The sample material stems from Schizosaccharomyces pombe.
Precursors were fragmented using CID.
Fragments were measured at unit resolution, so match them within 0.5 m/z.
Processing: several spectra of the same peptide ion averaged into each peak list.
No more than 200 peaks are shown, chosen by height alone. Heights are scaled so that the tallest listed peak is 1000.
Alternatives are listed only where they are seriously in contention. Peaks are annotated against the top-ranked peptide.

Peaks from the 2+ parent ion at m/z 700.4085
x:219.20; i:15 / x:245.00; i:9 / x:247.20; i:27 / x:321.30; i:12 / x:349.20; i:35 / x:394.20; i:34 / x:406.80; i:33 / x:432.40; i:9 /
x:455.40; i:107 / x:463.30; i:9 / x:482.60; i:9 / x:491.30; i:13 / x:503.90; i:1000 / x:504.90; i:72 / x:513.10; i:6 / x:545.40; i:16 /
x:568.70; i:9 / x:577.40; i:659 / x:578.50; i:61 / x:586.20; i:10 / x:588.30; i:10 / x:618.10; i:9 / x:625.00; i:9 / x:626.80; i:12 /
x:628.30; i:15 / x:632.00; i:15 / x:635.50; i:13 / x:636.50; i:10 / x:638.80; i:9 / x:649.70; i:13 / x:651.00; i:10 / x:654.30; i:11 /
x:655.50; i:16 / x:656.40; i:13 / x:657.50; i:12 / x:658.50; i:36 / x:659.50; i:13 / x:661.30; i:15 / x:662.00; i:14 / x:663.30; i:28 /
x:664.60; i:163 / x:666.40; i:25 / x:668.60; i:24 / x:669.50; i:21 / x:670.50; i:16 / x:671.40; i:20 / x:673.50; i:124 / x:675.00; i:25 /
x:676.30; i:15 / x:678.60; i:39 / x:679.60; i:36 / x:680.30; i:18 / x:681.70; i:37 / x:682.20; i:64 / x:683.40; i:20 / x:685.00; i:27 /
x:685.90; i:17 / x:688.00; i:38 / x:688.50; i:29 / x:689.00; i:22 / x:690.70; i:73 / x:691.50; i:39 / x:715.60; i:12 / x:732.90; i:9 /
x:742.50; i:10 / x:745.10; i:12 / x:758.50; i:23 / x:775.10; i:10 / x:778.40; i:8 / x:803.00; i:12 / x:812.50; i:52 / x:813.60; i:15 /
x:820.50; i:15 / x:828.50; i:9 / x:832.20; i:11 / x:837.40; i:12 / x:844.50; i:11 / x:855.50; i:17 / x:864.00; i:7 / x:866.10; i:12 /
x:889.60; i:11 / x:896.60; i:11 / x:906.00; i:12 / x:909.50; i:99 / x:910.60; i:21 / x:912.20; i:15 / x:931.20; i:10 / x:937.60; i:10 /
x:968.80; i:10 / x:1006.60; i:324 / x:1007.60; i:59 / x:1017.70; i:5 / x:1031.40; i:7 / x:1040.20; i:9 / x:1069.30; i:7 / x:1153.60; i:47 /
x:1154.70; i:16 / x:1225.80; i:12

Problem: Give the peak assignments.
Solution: y6 658.50, y8 812.50, y8^2 406.80, y9 909.50, y9^2 455.40, y10 1006.60, y10^2 503.90, y11 1153.60, y11^2 577.40, b2 247.20, b3 394.20, y7-18^2 349.20, y6 M+1 659.50, y8 M+1 813.60, y9 M+1 910.60, y10 M+1 1007.60, y11 M+1 1154.70

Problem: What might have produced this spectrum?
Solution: FVFPPPGILTGVR [99%]

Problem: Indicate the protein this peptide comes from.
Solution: mRNA export factor elf1 (elf1, O14134), residues 673 to 685.

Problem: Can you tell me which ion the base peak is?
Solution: m/z: 503.90 | Ion: y10^2 | Description: the last 10 residues (PPPGILTGVR), charge 2+